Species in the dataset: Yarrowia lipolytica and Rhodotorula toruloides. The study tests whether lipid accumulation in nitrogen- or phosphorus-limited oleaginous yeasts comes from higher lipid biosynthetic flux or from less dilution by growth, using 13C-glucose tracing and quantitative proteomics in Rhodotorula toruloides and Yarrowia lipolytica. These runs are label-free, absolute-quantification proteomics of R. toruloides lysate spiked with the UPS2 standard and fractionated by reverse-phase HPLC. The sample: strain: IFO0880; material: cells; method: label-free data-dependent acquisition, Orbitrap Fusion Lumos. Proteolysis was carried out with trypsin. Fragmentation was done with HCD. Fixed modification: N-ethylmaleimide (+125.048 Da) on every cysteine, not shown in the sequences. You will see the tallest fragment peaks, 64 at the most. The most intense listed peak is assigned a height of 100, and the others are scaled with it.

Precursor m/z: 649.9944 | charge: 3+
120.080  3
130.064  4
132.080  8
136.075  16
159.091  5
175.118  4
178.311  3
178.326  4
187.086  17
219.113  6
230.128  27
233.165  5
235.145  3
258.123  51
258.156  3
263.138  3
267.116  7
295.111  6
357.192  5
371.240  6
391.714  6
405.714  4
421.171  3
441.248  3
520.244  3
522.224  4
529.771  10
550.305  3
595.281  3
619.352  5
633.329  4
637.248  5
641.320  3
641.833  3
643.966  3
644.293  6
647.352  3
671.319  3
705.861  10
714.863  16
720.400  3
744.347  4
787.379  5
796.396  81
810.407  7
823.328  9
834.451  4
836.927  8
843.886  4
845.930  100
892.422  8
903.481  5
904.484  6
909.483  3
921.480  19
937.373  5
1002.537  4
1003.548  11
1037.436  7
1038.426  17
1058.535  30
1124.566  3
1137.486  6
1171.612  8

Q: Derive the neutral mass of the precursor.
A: The calculation (m/z − 1.00728) × 3 returns 1946.961 Da.

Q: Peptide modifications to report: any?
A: No, there is none to report.

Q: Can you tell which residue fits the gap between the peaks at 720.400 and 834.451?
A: It works out to 114.051, which fits asparagine (N) (residue mass 114.043).

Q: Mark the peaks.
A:
175.118: y1
371.240: y3
619.352: y5
720.400: y6
834.451: y7
921.480: y8
1058.535: y9
529.771: y9^2+
1171.612: y10
714.863: y12^2+
796.396: y13^2+
845.930: y14^2+
258.123: b2
357.192: b3
641.833: y11-NH3^2+
705.861: y12-H2O^2+
836.927: y14-H2O^2+
230.128: a2
235.145: internal VY-CO
263.138: internal VY
421.171: internal YEQ
120.080: imm. F
136.075: imm. Y
159.091: imm. W

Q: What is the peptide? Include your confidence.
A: AWVYEQIHSNTFTPVR
Certainty: secure